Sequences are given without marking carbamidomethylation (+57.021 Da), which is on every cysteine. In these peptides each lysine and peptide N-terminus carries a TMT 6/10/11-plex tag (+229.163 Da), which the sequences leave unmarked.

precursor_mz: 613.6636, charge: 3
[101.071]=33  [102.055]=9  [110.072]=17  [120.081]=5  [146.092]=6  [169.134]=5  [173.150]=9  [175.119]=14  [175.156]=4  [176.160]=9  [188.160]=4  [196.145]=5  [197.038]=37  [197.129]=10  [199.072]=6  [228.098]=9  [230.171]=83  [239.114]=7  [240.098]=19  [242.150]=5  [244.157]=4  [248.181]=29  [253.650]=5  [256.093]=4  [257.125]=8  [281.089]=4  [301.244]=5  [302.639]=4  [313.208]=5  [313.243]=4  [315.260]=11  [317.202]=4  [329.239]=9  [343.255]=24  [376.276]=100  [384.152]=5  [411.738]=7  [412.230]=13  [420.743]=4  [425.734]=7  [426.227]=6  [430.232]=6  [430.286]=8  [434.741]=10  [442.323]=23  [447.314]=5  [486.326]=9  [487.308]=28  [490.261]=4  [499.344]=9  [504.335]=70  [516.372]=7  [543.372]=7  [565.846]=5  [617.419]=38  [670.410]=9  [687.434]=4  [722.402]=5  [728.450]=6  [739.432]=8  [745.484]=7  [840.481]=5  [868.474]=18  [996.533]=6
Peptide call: IVGNGS[Phospho]EQQLQK
ID confidence: 0.99
PTMs: phosphorylation on S6
Theoretical neutral mass: 1837.9705 Da
Cleavages seen: 8 of 11
Neutral mass: 1837.969 Da
Order not shown by the fragments: N4-G5, S6-Q8
What each peak is: y1 376.276; cleaved tag 230.171; y2 504.335; y3 617.419; imm Q 101.071; y2-NH3 487.308; b1 343.255; b2 442.323; b7-H3PO4 868.474; a1 315.260; imm E 102.055; b3 499.344; b5 670.410; y2-H2O 486.326; b6-H3PO4 739.432; internal QQ 257.125; y4 745.484; b8-H3PO4 996.533; y4-NH3 728.450; internal QL 242.150; y2-NH3^2+ 244.157

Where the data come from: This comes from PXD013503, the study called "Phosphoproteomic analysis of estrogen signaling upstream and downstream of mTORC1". Origin (species): Homo sapiens. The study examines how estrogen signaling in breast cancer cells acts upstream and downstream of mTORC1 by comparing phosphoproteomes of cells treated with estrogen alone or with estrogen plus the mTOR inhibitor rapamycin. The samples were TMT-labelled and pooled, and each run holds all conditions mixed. Sample details: strain: MCF-7; material: cells; mixed conditions: estrogen; estrogen plus rapamycin. The instrument in this experiment was Q Exactive.